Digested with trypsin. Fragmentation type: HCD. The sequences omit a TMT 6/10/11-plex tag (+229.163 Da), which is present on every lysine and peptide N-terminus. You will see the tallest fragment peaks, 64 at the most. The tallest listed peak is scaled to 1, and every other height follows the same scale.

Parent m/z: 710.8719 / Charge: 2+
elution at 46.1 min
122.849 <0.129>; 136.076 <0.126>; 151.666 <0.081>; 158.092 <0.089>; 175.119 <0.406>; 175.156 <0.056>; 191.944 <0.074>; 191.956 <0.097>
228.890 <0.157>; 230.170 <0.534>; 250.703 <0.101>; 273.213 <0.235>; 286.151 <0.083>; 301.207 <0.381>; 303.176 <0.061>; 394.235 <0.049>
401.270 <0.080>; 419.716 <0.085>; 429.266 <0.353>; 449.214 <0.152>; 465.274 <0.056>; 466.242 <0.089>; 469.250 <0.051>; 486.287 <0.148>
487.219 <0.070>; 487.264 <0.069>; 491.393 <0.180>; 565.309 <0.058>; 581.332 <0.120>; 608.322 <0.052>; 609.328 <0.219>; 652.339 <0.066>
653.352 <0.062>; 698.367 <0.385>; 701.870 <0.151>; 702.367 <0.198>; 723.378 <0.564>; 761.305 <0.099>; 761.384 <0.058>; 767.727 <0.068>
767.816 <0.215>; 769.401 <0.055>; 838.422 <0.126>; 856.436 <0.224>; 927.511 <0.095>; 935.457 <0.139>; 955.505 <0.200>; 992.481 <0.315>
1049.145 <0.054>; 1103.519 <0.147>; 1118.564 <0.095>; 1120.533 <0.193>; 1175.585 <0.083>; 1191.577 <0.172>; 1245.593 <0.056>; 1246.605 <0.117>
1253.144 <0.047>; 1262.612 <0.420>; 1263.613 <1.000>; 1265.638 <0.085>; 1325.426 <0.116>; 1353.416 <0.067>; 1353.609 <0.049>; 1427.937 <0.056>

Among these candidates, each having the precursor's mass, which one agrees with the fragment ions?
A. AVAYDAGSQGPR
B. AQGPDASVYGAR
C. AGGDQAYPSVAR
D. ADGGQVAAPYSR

B, which is AQGPDASVYGAR.

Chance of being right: 99%
Ions assigned: 136.076 is Imm-Y, 158.092 is y1-NH3, 175.119 is y1, 230.170 is tag ion, 273.213 is a1, 286.151 is y3-NH3, 301.207 is b1, 303.176 is y3, 401.270 is a2, 429.266 is b2, 449.214 is y4-NH3, 466.242 is y4, 486.287 is b3, 565.309 is y5, 652.339 is y6, 698.367 is b5, 701.870 is precursor-H2O++, 702.367 is precursor-NH3++, 723.378 is y7, 769.401 is b6, 856.436 is b7, 927.511 is a8, 935.457 is y9, 955.505 is b8, 992.481 is y10, 1103.519 is y11-NH3, 1118.564 is b9, 1120.533 is y11, 1175.585 is b10